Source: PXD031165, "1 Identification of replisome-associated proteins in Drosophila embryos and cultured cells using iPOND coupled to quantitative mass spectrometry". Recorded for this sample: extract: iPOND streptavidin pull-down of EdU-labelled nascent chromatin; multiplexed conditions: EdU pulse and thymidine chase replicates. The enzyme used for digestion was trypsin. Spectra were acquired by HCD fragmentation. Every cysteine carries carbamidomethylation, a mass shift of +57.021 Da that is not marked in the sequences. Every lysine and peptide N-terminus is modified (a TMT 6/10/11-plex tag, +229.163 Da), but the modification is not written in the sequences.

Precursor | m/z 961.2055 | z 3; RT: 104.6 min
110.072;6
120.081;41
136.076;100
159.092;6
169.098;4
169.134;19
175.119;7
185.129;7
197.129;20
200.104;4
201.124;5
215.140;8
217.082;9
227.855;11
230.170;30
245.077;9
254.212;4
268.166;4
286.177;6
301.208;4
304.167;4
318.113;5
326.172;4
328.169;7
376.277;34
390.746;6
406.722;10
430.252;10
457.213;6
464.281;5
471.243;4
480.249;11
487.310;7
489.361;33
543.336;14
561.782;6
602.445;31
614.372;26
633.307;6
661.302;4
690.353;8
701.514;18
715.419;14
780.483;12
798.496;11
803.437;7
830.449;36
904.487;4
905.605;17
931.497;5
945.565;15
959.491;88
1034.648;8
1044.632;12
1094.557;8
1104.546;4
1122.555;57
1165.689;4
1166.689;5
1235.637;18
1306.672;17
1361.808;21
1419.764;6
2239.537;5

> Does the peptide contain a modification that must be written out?
No, none to report.

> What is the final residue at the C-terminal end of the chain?
K, lysine.

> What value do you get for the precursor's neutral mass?
2880.595 Da. Working: subtract the proton mass 1.00728 from the m/z, then multiply by 3.

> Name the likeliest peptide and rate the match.
AELATDEYLALTPVMEGFVILK (very strong, 99%)

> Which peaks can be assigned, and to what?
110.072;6 none
120.081;41 imm F
136.076;100 imm Y
159.092;6 none
169.098;4 none
169.134;19 int. PV-CO
175.119;7 none
185.129;7 int. LA
197.129;20 int. PV
200.104;4 none
201.124;5 none
215.140;8 int. LT
217.082;9 int. TD
227.855;11 none
230.170;30 intact tag
245.077;9 int. DE
254.212;4 none
268.166;4 int. LAT-H2O
286.177;6 int. LAT
301.208;4 b_1+
304.167;4 int. GFV
318.113;5 int. MEG
326.172;4 none
328.169;7 int. PVM
376.277;34 y_1+
390.746;6 none
406.722;10 none
430.252;10 b_2+
457.213;6 int. PVME
464.281;5 none
471.243;4 none
480.249;11 none
487.310;7 none
489.361;33 y_2+
543.336;14 b_3+
561.782;6 none
602.445;31 y_3+
614.372;26 b_4+
633.307;6 none
661.302;4 int. PVMEGF
690.353;8 none
701.514;18 y_4+
715.419;14 b_5+
780.483;12 none
798.496;11 none
803.437;7 none
830.449;36 b_6+
904.487;4 none
905.605;17 y_6+
931.497;5 a_7+
945.565;15 none
959.491;88 b_7+
1034.648;8 y_7+
1044.632;12 none
1094.557;8 a_8+
1104.546;4 b_8-H2O+
1122.555;57 b_8+
1165.689;4 y_8+
1166.689;5 y_8+ iso1
1235.637;18 b_9+
1306.672;17 b_10+
1361.808;21 y_10+
1419.764;6 b_11+
2239.537;5 none